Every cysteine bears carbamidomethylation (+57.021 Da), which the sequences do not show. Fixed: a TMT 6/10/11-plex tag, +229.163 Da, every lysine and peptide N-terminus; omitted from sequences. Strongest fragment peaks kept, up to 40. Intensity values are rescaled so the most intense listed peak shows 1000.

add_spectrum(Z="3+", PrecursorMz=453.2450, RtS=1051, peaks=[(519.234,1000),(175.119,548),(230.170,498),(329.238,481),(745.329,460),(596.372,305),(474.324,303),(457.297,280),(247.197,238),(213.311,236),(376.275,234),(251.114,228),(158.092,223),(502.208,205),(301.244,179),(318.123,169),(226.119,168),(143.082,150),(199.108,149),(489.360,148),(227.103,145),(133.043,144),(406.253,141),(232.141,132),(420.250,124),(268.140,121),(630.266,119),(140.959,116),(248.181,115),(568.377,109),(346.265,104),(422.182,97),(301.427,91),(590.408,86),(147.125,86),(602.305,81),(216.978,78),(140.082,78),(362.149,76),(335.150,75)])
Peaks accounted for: 175.12 (y1 +R) | 335.15 (y2 +C) | 422.18 (y3 +S) | 519.23 (y4 +P) | 745.33 (y6 +PE) | 329.24 (b1 +V) | 457.30 (b2 +Q) | 420.25 (b5^2+ +RPE) | 158.09 (y1-17) | 318.12 (y2-17) | 502.21 (y4-17) | 251.11 (y4-18^2+) | 630.27 (y5-18) | 596.37 (b3-17) | 301.24 (a1) | 199.11 (internal PE-28) | 227.10 (internal PE) | 133.04 (immonium C(cam)) | 230.17 (intact tag)
Likeliest peptide: VQRPEPSCR - secure
Mods: only the fixed ones
Molecular formula: C53[13C]4H97N18[15N]O17S
Monoisotopic mass: 1356.7135 Da
Precursor mass error: -0.2 ppm
Bonds covered: 7 of 8
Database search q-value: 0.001
Source protein: Microtubule-associated protein 6 (Map6, Q7TSJ2)
Protein positions: 128-136
Observed mass: 1356.713 Da
Residues whose order the peaks leave open: P4-E5

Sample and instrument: The specimen is from Mus musculus. Recorded for this sample: run type: fraction series; material: hippocampus; time: 12 months of age; extract: RIPA-insoluble fraction (8 M urea, 2% SDS); tmt mix: wild type and N40K transgenic; fraction: 32. Protease: trypsin. Setup: Q Exactive HF, HCD.